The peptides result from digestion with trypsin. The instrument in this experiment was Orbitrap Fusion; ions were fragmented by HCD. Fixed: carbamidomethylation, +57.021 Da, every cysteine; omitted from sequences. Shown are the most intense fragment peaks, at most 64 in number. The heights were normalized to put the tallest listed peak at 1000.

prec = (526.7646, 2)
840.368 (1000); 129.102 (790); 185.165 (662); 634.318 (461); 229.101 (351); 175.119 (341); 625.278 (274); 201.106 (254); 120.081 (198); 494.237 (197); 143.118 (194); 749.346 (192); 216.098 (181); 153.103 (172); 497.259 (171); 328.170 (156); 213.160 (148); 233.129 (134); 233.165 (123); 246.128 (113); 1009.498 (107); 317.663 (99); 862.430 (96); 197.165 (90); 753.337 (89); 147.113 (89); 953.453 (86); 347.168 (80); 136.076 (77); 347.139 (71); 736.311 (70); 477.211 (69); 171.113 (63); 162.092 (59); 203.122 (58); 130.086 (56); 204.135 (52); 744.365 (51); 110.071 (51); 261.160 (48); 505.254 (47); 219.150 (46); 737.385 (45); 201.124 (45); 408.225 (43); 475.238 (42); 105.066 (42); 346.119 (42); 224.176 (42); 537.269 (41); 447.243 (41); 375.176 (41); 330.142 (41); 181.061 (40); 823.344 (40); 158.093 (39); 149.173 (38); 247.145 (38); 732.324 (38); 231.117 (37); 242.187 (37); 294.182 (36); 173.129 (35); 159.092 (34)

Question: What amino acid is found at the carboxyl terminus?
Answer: Arginine (R)

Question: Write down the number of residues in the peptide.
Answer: Length: 9 residues.

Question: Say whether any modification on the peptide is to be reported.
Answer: No, none to report.

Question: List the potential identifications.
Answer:
1. VISQMFGDR	near certain

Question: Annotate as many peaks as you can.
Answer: 120.081 [immonium F], 158.093 [y1-NH3], 175.119 [y1], 185.165 [a2], 213.160 [b2], 330.142 [y3-NH3], 347.139 [SQM internal], 347.168 [y3], 477.211 [y4-NH3], 494.237 [y4], 625.278 [y5], 736.311 [y6-NH3], 753.337 [y6], 823.344 [y7-NH3], 840.368 [y7], 953.453 [y8]

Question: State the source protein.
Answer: Pyruvate synthase (nifJ, D5RDA3), residues 837 to 845.

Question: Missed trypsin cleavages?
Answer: None.

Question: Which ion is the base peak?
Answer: m/z: 840.368 | Ion: y7 | Description: the last 7 residues (SQMFGDR), charge 1+

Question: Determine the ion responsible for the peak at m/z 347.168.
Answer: m/z 347.168 is due to y3, that is, the last 3 residues (GDR), charge 1+.